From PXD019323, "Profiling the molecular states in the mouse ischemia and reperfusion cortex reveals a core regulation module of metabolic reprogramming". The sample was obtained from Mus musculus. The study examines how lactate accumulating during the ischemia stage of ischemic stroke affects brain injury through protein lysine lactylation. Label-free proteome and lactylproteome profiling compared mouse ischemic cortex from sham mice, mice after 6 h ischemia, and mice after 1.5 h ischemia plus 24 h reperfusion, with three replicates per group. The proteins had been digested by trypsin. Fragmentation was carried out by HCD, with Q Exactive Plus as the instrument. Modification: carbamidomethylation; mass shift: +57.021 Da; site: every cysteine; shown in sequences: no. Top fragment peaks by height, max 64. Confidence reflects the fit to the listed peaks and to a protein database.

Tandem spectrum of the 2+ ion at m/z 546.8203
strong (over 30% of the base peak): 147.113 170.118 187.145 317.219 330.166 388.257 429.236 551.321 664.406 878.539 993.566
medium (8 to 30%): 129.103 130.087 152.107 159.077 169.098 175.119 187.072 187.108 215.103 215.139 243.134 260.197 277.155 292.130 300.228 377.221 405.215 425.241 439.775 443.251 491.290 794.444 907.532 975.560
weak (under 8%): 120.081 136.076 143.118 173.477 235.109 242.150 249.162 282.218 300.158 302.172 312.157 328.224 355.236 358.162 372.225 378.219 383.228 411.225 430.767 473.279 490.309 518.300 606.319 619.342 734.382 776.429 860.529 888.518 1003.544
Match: VDK[hydroxyisobutyryl]LYAGLK
Estimated confidence: probable
Modifications: hydroxyisobutyrylation on K3 | Calculated mass: 1091.6227 Da | Error: +3.1 ppm | Backbone bonds with an ion: 8 of 8 | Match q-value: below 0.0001 | Protein: Spectrin beta chain, non-erythrocytic 1 (Sptbn1, Q62261) | Protein positions: 1676-1684 | Protein's organism: Mus musculus | Order not shown by the fragments: none
Peak identities:
129.103 → y1-H2O
130.087 → y1-NH3
136.076 → imm Y
147.113 → y1
187.108 → a2
215.103 → b2
235.109 → internal-YA
242.150 → internal-AGL
249.162 → internal-LY-CO
260.197 → y2
277.155 → internal-LY
292.130 → internal-YAG
300.228 → internal-K[hydroxyisobutyryl]L-CO
302.172 → internal-DK[hydroxyisobutyryl]-CO
317.219 → y3
328.224 → internal-K[hydroxyisobutyryl]L
330.166 → internal-DK[hydroxyisobutyryl]
388.257 → y4
405.215 → internal-LYAG
411.225 → b3-H2O
429.236 → b3
439.775 → y7^2+
443.251 → internal-DK[hydroxyisobutyryl]L
491.290 → internal-K[hydroxyisobutyryl]LY
551.321 → y5
606.319 → internal-DK[hydroxyisobutyryl]LY
664.406 → y6
776.429 → b6
878.539 → y7
975.560 → y8-H2O
993.566 → y8